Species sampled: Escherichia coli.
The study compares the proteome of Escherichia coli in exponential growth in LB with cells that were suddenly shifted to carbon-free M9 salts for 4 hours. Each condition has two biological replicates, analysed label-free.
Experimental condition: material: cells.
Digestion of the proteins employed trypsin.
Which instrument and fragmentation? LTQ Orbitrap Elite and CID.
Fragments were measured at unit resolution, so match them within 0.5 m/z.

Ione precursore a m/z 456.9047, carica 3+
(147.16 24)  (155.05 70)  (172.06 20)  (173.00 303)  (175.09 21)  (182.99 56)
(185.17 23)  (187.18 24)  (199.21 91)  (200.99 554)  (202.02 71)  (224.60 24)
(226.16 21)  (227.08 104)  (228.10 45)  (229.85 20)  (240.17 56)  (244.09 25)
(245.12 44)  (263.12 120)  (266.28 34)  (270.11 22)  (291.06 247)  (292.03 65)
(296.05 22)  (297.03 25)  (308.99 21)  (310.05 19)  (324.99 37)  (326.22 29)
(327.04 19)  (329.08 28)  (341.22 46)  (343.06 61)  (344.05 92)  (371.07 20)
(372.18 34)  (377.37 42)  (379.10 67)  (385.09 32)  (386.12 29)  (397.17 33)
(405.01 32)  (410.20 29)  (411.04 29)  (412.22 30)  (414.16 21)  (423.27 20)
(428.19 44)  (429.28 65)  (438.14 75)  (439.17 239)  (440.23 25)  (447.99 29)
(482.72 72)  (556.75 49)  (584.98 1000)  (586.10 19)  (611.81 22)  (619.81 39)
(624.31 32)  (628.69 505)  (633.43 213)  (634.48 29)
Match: LSGFGNFDLRDK
Certainty: 99%
Mods: none | Chemical formula: C61H93N17O19 | Theoretical neutral mass: 1367.6834 Da | Precursor error: +6.5 ppm | Cleavages seen: 3 of 11 | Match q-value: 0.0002 | Protein match: Integration host factor subunit alpha (ihfA, P0A6X9) | Organism: Escherichia coli
Assigned peaks: y1 = 147.16 | a2 = 173.00 | b2 = 200.99 | y10^2+ = 584.98 | y11^2+ = 628.69